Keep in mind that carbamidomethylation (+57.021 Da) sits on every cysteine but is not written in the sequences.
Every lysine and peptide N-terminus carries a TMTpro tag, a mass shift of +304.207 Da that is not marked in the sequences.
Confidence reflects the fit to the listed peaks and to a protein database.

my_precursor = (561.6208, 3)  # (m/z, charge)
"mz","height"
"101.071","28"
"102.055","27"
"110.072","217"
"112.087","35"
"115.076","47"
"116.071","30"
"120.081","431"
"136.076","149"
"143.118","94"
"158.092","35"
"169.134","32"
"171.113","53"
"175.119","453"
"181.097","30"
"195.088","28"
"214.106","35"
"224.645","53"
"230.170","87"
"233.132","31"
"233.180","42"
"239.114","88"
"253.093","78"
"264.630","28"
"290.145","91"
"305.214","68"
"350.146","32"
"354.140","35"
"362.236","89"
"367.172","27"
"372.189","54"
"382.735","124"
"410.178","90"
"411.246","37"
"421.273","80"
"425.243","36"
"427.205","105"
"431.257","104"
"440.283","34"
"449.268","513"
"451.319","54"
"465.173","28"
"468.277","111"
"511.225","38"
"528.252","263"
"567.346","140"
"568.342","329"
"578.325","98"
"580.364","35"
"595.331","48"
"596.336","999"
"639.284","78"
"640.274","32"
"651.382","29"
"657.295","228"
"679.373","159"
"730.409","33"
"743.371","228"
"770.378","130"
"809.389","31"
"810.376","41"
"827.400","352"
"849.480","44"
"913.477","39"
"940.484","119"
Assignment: GSFM[Oxidation]LGLETHDR (99%)
Modifications: oxidation on M4 | Mass error: -0.8 ppm | Intensity explained: 81% | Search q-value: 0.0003 | Protein: COP9 signalosome complex subunit 5 (COPS5, Q92905) | Measured neutral mass: 1681.841 Da | Residues the ladder does not order: none
Annotation: 102.055 [imm E], 110.072 [imm H], 112.087 [imm R-NH3], 120.081 [imm F], 143.118 [int. LG-CO], 158.092 [y1-NH3], 171.113 [int. LG], 175.119 [y1], 214.106 [y3^2], 239.114 [int. TH], 253.093 [int. HD], 264.630 [y4^2], 290.145 [y2], 305.214 [whole tag], 354.140 [int. THD], 362.236 [b1], 410.178 [y3-NH3], 421.273 [a2], 427.205 [y3], 431.257 [b2-H2O], 449.268 [b2], 511.225 [y4-NH3], 528.252 [y4], 568.342 [a3], 578.325 [b3-H2O], 596.336 [b3], 639.284 [y5-H2O], 640.274 [y5-NH3], 657.295 [y5], 679.373 [b4-CH4SO], 743.371 [b4], 770.378 [y6], 809.389 [y7-H2O], 810.376 [y7-NH3], 827.400 [y7], 849.480 [b6-CH4SO], 913.477 [b6], 940.484 [y8]

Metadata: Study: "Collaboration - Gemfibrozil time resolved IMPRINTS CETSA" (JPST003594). Source species: Homo sapiens. Sample details: strain: PC3; fraction: 12. Proteolysis was carried out with trypsin. The fragmentation method was HCD, and the measurements were made on Q Exactive.